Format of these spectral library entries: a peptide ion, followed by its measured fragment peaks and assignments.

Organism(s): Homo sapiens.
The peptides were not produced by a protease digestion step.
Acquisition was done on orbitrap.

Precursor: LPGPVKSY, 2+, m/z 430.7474
{110.071, 127}
{120.081, 147}
{127.087, 174}
{129.102, 721}
{130.086, 42}
{131.070, 36}
{133.086, 54}
{136.076, 363} "Y immonium"
{147.113, 51}
{149.045, 105}
{155.081, 406}
{165.055, 67}
{169.133, 113}
{171.113, 29}
{180.113, 37}
{182.081, 192} "y1"
{183.149, 171} "a2"
{197.129, 76}
{203.081, 39}
{208.953, 59}
{211.144, 79} "b2"
{223.108, 32}
{226.155, 92}
{227.029, 50}
{228.171, 53}
{234.145, 47}
{251.102, 40} "y2-H2O"
{252.134, 76} "int PGP"
{254.150, 140} "int GPV"
{269.114, 120} "y2"
{274.664, 35}
{289.165, 36}
{292.674, 52}
{301.076, 28}
{311.295, 249}
{323.208, 231}
{325.224, 124} "int PVK"
{333.103, 81}
{344.976, 37}
{351.203, 193} "int PGPV"
{359.029, 107}
{379.198, 31} "y3-H2O"
{382.245, 155} "int GPVK"
{397.208, 363} "y3"
{412.255, 70} "int PVKS"
{421.010, 44}
{427.238, 29}
{433.256, 40}
{453.071, 35}
{469.277, 172}
{479.298, 140} "int PGPVK"
{496.277, 85} "y4"
{530.309, 56}
{566.329, 120} "int PGPVKS"
{584.341, 77}
{593.329, 611} "y5"
{632.339, 65} "y6-H2O"
{650.351, 572} "y6"
{683.028, 68}
{685.021, 84}
{688.979, 28}
{719.049, 355}
{721.043, 431}
{747.404, 999} "y7"
Confidence: 0.99

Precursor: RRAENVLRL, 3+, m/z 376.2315
{110.071, 74}
{111.044, 201}
{112.087, 36} "R-NH3 immonium"
{113.060, 47}
{115.087, 32}
{116.071, 33}
{120.081, 114}
{129.055, 26}
{129.102, 79}
{131.070, 25}
{132.102, 62} "y1"
{133.086, 309}
{137.060, 69}
{141.055, 30}
{147.065, 25}
{151.096, 30}
{153.055, 22}
{155.070, 132}
{156.077, 31}
{157.108, 40} "b2++"
{169.050, 64}
{175.097, 26}
{175.119, 59}
{177.112, 35}
{178.630, 22}
{185.081, 20}
{195.123, 38}
{199.096, 56}
{203.081, 53}
{227.031, 23}
{237.135, 22}
{243.123, 35}
{243.151, 37}
{257.149, 32} "b4++"
{271.177, 35} "y2-NH3"
{288.203, 112} "y2"
{296.183, 26} "b2-NH3"
{313.179, 22}
{314.170, 111} "b5++"
{339.225, 49}
{349.707, 130}
{356.548, 26}
{363.212, 21}
{363.704, 51} "b6++"
{367.220, 74} "b3-NH3"
{387.273, 35}
{401.287, 67} "y3"
{406.247, 26}
{419.760, 28}
{468.268, 21}
{477.778, 54}
{496.262, 52} "b4-NH3"
{498.787, 20}
{500.354, 36} "y4"
{501.314, 31}
{507.315, 36}
{610.307, 47} "b5-NH3"
{614.398, 23} "y5"
{669.379, 63}
{716.904, 21}
{753.420, 31}
{856.510, 77}
{1013.594, 999}
{1126.677, 197} "p"
Confidence: 0.99

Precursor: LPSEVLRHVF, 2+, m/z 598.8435
{110.071, 408} "H immonium"
{111.044, 35}
{120.081, 308} "F immonium"
{129.102, 183}
{132.102, 33}
{133.086, 217}
{136.076, 314}
{137.060, 72}
{157.097, 62} "int PS-CO"
{159.092, 30}
{166.086, 81} "y1"
{177.112, 35}
{183.149, 142} "a2"
{184.073, 41}
{185.092, 53} "int PS"
{211.144, 88} "b2"
{217.134, 183}
{233.129, 37}
{237.135, 36} "int HV"
{245.129, 60}
{257.102, 45}
{296.124, 36} "int PSE-H2O"
{309.133, 28}
{314.135, 37} "int PSE"
{360.155, 78}
{402.214, 28} "y3"
{427.219, 55} "b4"
{558.315, 44} "y4"
{585.336, 33}
{587.388, 122}
{659.396, 60}
{671.397, 95} "y5"
{682.264, 28}
{682.388, 48} "int PSEVLR"
{722.394, 37}
{724.447, 423}
{740.348, 166}
{742.361, 28}
{751.426, 35}
{770.467, 132} "y6"
{779.421, 33}
{781.333, 56}
{791.452, 80}
{795.473, 29} "b7"
{811.419, 77}
{819.448, 200}
{821.464, 32}
{839.416, 164}
{839.474, 362}
{873.456, 32}
{890.522, 53}
{899.511, 137} "y7"
{914.507, 28}
{918.516, 52}
{924.505, 91}
{952.499, 118}
{968.532, 64} "y8-H2O"
{969.521, 38} "y8-NH3"
{970.515, 87}
{986.542, 999} "y8"
{996.526, 50}
{1065.585, 59} "y9-H2O"
{1083.595, 669} "y9"
{1196.671, 60} "p"
Confidence: 0.99